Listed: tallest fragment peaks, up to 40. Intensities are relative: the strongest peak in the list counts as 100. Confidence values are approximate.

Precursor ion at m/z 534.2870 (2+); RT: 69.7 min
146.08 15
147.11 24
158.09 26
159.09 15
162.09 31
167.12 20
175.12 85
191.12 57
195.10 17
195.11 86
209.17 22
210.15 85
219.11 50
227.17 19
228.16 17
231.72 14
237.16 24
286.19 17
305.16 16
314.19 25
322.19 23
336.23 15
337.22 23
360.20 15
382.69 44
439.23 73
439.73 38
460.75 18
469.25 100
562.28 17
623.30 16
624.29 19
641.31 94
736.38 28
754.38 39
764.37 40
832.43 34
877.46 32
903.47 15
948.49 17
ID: no confident match
Observed mass: 1066.559 Da

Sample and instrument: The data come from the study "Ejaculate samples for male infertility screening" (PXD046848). The analysed material came from Homo sapiens. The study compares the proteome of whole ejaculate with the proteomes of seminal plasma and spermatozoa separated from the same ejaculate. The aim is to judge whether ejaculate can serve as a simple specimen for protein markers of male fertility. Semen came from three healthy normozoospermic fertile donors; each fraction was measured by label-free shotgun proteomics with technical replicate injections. Proteins were digested with trypsin. For these measurements the instrument was Q Exactive HF.